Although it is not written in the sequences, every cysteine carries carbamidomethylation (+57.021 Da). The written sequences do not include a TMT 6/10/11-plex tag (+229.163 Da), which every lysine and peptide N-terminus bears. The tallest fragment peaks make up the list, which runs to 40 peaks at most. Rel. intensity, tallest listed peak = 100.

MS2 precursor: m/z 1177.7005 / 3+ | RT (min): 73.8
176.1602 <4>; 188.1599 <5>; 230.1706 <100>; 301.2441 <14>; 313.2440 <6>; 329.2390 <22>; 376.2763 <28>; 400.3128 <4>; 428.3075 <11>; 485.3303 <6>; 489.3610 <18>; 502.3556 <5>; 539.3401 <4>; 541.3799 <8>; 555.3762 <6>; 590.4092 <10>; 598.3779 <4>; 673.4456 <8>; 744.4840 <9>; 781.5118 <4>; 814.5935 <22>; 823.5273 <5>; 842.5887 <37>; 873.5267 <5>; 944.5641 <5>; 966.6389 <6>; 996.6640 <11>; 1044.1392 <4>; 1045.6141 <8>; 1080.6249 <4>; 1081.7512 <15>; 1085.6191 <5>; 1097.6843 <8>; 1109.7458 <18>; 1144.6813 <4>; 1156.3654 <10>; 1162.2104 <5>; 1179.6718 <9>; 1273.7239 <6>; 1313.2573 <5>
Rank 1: VVGKPGIPTGPIKFDEVTAEAM[+15.9949]TLK [99%]
Mods: oxidation on M22
Molecular formula: C150[13C]16H276N32[15N]4O44S
Theoretical neutral mass: 3530.0605 Da
Precursor error: +5.4 ppm
Backbone bonds with an ion: 12 of 24
Protein: Titin (Ttn, A2ASS6)
Observed mass: 3530.080 Da
Stretches of unproven order: P5-G6, P8-K13, F14-D15, V17-M22
Marked peaks:
  376.2763 y1
  489.3610 y2
  590.4092 y3
  329.2390 b1
  428.3075 b2
  485.3303 b3
  842.5887 b4
  996.6640 b6
  1109.7458 b7
  555.3762 b7++
  966.6389 b13++
  1097.6843 b15++
  1162.2104 b16++
  673.4456 y4-CH4SO
  744.4840 y5-CH4SO
  873.5267 y6-CH4SO
  944.5641 y7-CH4SO
  1045.6141 y8-CH4SO
  1144.6813 y9-CH4SO
  1273.7239 y10-CH4SO
  301.2441 a1
  400.3128 a2
  814.5935 a4
  1081.7512 a7
  1156.3654 precursor-CH4SO+++
  823.5273 internal-PTGPIK
  230.1706 cleaved tag

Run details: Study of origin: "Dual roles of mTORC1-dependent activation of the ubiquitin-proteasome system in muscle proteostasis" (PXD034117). The sample comes from Mus musculus. Recorded for this sample: material: skeletal muscle. Cleaved with trypsin. The peptides were measured on Q Exactive HF.